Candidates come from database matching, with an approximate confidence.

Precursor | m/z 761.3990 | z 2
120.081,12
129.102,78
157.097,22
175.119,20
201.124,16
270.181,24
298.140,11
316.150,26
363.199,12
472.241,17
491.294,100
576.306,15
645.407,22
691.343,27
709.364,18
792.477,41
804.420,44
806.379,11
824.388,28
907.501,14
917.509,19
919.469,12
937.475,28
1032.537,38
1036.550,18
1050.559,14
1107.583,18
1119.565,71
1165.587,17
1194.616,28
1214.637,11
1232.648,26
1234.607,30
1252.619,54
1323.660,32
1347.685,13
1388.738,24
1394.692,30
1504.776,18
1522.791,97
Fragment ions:
* 491.294 = y4
* 129.102 = a2
* 1252.619 = y10
* 1234.607 = y10-H2O
* 937.475 = y7
* 824.388 = y6
* 316.150 = internal ISD
* 270.181 = b3
* 157.097 = b2
* 175.119 = y1
* 709.364 = y5
* 1165.587 = y9
* 472.241 = b5
* 201.124 = internal IS
* 1050.559 = y8
* 1347.685 = b12
* 919.469 = y7-H2O
* 363.199 = y3
* 298.140 = internal ISD-H2O
* 806.379 = y6-H2O
Interpretation: GVISDILDW(diox)KTSR (fairly confident, 90%)
Formula: C66H108N18O23; Precursor error: -0.0 ppm; Explained intensity: 48%; Bonds covered: 10 of 12

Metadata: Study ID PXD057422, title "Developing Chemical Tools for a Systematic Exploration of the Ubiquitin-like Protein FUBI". Organism(s): Homo sapiens. Sample details: strain: HEK293T; material: cell lysate pulldown; extract: neutravidin affinity pulldown. Cleavage enzyme: trypsin. The mass spectrometer used for acquisition was Orbitrap Exploris 480. The software merged each recognised isotope cluster into one peak at charge 1.